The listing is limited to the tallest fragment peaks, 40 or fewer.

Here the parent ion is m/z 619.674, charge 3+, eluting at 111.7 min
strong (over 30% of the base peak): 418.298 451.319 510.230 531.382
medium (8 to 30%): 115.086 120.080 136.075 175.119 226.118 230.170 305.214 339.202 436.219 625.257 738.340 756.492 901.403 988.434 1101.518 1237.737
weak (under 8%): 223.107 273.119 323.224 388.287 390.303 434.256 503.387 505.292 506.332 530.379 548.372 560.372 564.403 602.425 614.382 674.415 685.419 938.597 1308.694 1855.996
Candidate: (+304.21)-LLPQLSYLDGYDR (almost certain)
Mods: a TMTpro tag on the N-terminus; Backbone bonds with an ion: 9 of 12; Neutral mass: 1856.000 Da; Residues whose order the peaks leave open: P3-Q4, G10-D12
Assigned peaks: 136.075 immonium Y, 175.119 y1, 226.118 int. PQ, 273.119 y2-NH3, 305.214 cleaved tag, 339.202 int. LPQ, 390.303 a1, 418.298 b1, 503.387 a2, 510.230 y4, 531.382 b2, 625.257 y5, 738.340 y6, 756.492 b4, 901.403 y7, 938.597 b6-H2O, 988.434 y8, 1101.518 y9

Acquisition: Organism: Mus musculus. Sample details: material: chondrocytes; extract: total protein (unenriched); fraction: 02. Protein digestion was performed with trypsin. Measurements were performed with Orbitrap Fusion Lumos as the instrument.